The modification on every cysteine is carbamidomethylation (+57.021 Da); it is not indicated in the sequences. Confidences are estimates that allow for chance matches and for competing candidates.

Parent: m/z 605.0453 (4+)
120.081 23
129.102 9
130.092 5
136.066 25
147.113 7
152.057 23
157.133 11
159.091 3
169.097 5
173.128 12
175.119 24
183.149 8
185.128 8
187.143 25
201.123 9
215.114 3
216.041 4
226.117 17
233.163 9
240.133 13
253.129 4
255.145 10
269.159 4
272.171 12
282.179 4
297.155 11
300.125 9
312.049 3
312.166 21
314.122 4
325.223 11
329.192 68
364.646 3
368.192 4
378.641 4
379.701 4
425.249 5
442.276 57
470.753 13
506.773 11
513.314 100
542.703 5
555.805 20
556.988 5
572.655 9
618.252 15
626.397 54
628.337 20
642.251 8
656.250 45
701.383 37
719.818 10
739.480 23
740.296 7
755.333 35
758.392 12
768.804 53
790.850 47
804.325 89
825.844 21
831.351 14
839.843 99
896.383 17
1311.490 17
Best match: FGGEPHHS[Phospho]PGPMPAGAALLALGPR - 99%
Modified residues: phosphorylation on S8
Error: +0.4 ppm
Intensity explained: 70%
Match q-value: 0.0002
Observed mass: 2416.152 Da
Stretches of unproven order: F1-M12, P13-A14
Assignments: 513.314 -> y5, 839.843 -> b17^2+, 804.325 -> b16^2+, 329.192 -> y3, 442.276 -> y4, 626.397 -> y6, 768.804 -> b15^2+, 790.850 -> b17-H3PO4^2+, 656.250 -> b12^2+, 755.333 -> b16-H3PO4^2+, 175.119 -> y1, 739.480 -> y7, 120.081 -> immonium F, 312.166 -> y3-NH3, 1311.490 -> b12, 226.117 -> int(PAG), 896.383 -> b18^2+, 831.351 -> b8-H3PO4, 272.171 -> y2, 157.133 -> int(AL-CO), 297.155 -> int(PAGA), 255.145 -> y2-NH3, 719.818 -> b15-H3PO4^2+, 185.128 -> int(AL), 740.296 -> b14^2+, 425.249 -> y4-NH3, 169.097 -> int(PA), 368.192 -> int(PAGAA)

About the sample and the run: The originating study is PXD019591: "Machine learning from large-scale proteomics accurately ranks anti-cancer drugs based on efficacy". Sample: Homo sapiens. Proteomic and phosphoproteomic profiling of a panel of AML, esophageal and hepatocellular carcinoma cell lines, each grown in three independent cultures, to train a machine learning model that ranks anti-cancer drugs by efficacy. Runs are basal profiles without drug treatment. Sample conditions: material: cancer cell line. The peptides result from digestion with trypsin. Mass spectrometer used: Q Exactive Plus.